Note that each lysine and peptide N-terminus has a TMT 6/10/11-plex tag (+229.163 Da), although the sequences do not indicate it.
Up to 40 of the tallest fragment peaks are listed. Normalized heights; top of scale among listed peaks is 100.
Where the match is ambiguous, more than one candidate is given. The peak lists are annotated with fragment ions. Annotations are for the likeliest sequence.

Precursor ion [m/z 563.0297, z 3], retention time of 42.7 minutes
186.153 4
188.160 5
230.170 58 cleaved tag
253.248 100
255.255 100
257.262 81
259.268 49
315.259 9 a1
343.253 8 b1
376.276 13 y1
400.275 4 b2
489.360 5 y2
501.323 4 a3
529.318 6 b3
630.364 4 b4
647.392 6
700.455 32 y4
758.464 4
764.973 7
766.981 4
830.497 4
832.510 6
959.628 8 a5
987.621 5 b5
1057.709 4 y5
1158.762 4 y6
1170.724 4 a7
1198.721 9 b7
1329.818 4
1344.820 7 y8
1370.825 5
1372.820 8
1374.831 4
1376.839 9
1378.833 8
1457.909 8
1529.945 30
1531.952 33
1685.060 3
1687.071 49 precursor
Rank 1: LGETKPNLK (very strong, 99%)
PTMs: only the fixed ones | Elemental formula: C68[13C]12H138N15[15N]3O20 | Calculated monoisotopic mass: 1686.0648 Da | Error: +1.4 ppm | Cleavages seen: 7 of 8 | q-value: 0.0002 | Taxon: Pisum sativum | Observed mass: 1686.067 Da

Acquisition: Sample organism: Lathyrus oleraceus subsp. oleraceus. Cleavage enzyme: trypsin. The instrument was Q Exactive.